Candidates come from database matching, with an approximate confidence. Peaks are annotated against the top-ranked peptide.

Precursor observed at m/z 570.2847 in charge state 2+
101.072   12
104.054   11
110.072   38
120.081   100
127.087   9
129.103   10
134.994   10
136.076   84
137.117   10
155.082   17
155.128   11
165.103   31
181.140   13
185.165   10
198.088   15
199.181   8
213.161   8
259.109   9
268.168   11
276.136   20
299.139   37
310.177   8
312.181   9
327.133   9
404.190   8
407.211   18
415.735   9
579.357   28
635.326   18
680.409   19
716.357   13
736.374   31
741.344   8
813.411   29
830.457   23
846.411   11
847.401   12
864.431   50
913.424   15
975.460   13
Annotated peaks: 181.140: y_1 | 635.326: y_5 | 736.374: y_6 | 864.431: y_7 | 276.136: b_2 | 404.190: b_3 | 847.401: y_7-NH3 | 975.460: y_8-NH3 | 259.109: b_2-NH3 | 101.072: imm(Q) | 120.081: imm(F) | 136.076: imm(Y)
Best hit: FQQTSFYGR[+6.0201] (confident)
Modifications: a heavy SILAC label on R9; Chemical formula: C46[13C]6H72N14O15; Calculated monoisotopic mass: 1138.5503 Da; Precursor error: +4.0 ppm; Share of listed intensity explained: 46%; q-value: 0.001; Protein's organism: Homo sapiens; Precursor neutral mass: 1138.555 Da

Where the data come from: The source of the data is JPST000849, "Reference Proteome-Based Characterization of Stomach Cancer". Source species: Homo sapiens. Conditions of this sample: strain: SNU-16; material: cells; health: stomach cancer; fraction: fraction 6. Proteolytic enzyme: trypsin. Instrument: Q Exactive, HCD.